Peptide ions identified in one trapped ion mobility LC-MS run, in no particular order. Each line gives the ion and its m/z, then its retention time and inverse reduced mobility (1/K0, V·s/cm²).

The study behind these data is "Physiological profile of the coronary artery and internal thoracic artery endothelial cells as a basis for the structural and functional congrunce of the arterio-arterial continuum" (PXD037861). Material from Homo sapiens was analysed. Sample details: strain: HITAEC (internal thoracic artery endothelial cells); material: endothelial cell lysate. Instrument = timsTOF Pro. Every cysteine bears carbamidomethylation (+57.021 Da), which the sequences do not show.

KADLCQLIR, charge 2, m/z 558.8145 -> 1/K0 0.891, RT 18.7 min
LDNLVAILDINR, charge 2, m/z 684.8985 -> 1/K0 1.042, RT 37.8 min
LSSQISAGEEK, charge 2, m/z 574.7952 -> 1/K0 0.895, RT 10.1 min
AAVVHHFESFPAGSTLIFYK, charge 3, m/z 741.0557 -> 1/K0 1.030, RT 30.0 min
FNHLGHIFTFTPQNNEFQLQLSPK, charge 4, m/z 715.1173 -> 1/K0 0.876, RT 34.2 min
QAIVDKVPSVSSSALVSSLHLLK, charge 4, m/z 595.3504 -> 1/K0 0.966, RT 35.1 min
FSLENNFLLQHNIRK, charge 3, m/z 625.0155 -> 1/K0 0.896, RT 27.6 min
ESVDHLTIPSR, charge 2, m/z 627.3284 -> 1/K0 0.945, RT 17.5 min
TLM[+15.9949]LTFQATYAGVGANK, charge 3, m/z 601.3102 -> 1/K0 0.873, RT 34.8 min
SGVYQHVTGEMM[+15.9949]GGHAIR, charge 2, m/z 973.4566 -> 1/K0 1.151, RT 14.0 min
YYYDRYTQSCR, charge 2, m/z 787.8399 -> 1/K0 1.049, RT 13.9 min
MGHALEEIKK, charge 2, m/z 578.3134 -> 1/K0 0.932, RT 9.5 min
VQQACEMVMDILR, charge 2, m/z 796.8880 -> 1/K0 1.061, RT 36.0 min
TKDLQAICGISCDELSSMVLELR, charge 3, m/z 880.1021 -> 1/K0 1.004, RT 40.0 min
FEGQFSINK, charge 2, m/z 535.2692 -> 1/K0 0.874, RT 18.2 min
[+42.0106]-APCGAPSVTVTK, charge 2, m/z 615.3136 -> 1/K0 0.929, RT 16.5 min
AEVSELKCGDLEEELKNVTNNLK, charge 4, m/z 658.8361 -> 1/K0 0.924, RT 33.6 min
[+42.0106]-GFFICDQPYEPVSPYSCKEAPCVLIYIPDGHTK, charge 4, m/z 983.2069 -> 1/K0 1.089, RT 35.2 min
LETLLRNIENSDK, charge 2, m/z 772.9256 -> 1/K0 1.092, RT 26.0 min
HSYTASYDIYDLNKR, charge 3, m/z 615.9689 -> 1/K0 0.941, RT 19.7 min
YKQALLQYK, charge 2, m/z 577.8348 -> 1/K0 0.944, RT 14.5 min
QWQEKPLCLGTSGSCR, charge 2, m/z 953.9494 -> 1/K0 1.124, RT 18.9 min
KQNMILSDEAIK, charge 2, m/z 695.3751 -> 1/K0 0.989, RT 17.3 min
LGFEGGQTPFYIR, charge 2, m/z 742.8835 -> 1/K0 1.035, RT 31.5 min